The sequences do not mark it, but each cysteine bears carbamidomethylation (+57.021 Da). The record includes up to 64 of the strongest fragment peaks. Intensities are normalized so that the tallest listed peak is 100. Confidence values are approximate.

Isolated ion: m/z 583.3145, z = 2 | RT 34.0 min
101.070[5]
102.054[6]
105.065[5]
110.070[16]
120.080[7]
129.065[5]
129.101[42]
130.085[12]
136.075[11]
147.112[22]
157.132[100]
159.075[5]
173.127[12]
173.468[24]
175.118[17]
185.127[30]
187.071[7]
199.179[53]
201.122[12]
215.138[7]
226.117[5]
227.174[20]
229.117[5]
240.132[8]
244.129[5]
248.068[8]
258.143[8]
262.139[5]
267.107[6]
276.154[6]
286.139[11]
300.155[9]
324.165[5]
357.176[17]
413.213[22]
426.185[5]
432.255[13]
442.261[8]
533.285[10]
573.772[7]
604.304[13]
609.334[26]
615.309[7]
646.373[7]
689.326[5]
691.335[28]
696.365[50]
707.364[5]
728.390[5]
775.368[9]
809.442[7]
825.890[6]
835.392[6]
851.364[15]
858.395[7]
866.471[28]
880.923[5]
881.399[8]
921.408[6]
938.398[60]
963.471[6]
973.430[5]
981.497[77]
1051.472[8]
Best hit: AIDGISPVHEK [99%]
Monoisotopic mass: 1164.6139 Da; Error: +0.5 ppm; Bond coverage: 8 of 10; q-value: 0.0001; Protein: Lysosome membrane 2-like protein (ROHU_009583, A0A498M7K2); Position in protein: 350-360; Organism: Labeo rohita
Peak identities: [(147.11, "y1"), (276.15, "y2"), (413.21, "y3"), (609.33, "y5"), (696.37, "y6"), (809.44, "y7"), (866.47, "y8"), (981.50, "y9"), (185.13, "b2"), (300.16, "b3"), (357.18, "b4"), (129.10, "y1-H2O"), (130.09, "y1-NH3"), (258.14, "y2-H2O"), (157.13, "a2"), (173.13, "internal IS-CO"), (201.12, "internal IS"), (229.12, "internal ID"), (267.11, "internal HE"), (286.14, "internal IDG"), (102.05, "Imm-E"), (110.07, "Imm-H")]

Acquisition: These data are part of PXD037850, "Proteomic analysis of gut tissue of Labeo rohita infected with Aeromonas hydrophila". Derived from Labeo rohita. Proteomic comparison of intestine tissue of Labeo rohita (rohu) infected with Aeromonas hydrophila versus PBS-injected controls, sampled 48 hours after challenge. Label-free discovery proteomics on four pooled samples per group, with targeted SRM validation. Digest: trypsin. Instrument used: Orbitrap Fusion. Fragmentation used: HCD.